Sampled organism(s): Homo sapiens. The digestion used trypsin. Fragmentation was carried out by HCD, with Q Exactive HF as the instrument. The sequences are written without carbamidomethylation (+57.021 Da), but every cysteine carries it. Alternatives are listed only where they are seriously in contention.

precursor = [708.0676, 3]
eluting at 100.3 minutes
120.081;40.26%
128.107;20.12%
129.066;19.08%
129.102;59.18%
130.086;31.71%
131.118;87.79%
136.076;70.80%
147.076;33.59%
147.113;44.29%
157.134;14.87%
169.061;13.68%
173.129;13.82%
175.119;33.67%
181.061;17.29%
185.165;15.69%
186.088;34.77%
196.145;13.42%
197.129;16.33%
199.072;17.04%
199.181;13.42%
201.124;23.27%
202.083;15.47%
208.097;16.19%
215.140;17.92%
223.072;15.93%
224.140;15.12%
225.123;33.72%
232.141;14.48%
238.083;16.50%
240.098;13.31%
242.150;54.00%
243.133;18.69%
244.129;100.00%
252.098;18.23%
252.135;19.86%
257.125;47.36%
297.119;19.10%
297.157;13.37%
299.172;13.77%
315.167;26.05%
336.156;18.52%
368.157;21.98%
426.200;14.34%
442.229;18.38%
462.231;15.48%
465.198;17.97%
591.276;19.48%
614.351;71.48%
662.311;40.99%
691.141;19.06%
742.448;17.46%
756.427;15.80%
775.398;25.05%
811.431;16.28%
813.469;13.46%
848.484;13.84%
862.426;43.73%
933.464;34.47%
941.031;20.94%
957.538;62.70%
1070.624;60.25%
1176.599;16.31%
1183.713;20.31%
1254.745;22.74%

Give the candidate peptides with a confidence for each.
{"LQGQALEQAIISQKPQLEK": "99%"}

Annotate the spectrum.
614.351 -> y5 | 957.538 -> y8 | 1070.624 -> y9 | 129.102 -> y1-H2O | 242.150 -> b2 | 257.125 -> int(GQA) | 147.113 -> y1 | 225.123 -> b2-NH3 | 130.086 -> y1-NH3 | 1254.745 -> y11 | 941.031 -> y17^2 | 1183.713 -> y10 | 442.229 -> int(QALE) | 742.448 -> y6 | 756.427 -> y13^2 | 224.140 -> b2-H2O | 848.484 -> y15^2 | 299.172 -> b3

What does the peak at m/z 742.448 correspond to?
The signal at m/z 742.448 is annotated y6: the last 6 residues (KPQLEK), charge 1+.

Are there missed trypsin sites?
None were missed.

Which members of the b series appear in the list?
b2 and b3.

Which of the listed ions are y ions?
y1, y5, y6, y8, y9, y10, y11, y13, y15 and y17.